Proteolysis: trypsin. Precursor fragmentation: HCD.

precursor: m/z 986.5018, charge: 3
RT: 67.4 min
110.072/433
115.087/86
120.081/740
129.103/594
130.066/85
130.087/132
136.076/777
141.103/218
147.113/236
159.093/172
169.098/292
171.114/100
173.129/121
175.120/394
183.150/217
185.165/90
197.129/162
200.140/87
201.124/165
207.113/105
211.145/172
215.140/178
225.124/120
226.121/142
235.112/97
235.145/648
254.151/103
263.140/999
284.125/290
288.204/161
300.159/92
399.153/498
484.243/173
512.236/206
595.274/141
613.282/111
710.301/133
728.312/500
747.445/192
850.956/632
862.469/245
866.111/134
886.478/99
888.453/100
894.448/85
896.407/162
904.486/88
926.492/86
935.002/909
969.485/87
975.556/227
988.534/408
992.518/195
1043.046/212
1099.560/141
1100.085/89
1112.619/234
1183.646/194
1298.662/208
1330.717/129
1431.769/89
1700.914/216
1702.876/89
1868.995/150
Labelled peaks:
| m/z | ion |
|---|---|
| 175.120 | y1 +R |
| 747.445 | y7 |
| 862.469 | y8 +D |
| 975.556 | y9 +L |
| 1112.619 | y10 +H |
| 1183.646 | y11 +A |
| 1330.717 | y12 +F |
| 1431.769 | y13 +T |
| 1700.914 | y16 +PAT |
| 850.956 | y16++ |
| 886.478 | y17++ +A |
| 1868.995 | y18 +P |
| 935.002 | y18++ |
| 992.518 | y19++ +D |
| 1043.046 | y20++ +T |
| 1298.662 | y25++ |
| 866.111 | y25+++ |
| 263.140 | b2 +VY |
| 926.492 | y18-NH3++ |
| 235.145 | a2 |
| 141.103 | internal PA-CO |
| 169.098 | internal PA |
| 173.129 | internal TV-CO |
| 197.129 | internal VP |
| 201.124 | internal TV |
| 215.140 | internal LT |
| 284.125 | internal PAD |
| 300.159 | internal LDA |
| 399.153 | internal PADD |
| 512.236 | internal PADDL |
| 110.072 | Imm-H |
| 120.081 | Imm-F |
| 136.076 | Imm-Y |
Best candidate: VYVPADDLTDPAPATTFAHLDATTVLSR [near certain, 99%]
Elemental formula: C132H205N33O44 | Calculated monoisotopic mass: 2956.4818 Da | Precursor error: +0.6 ppm | Matched intensity: 67% | Backbone bonds with an ion: 15 of 27 | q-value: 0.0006 | Termini: one end was not made by the enzyme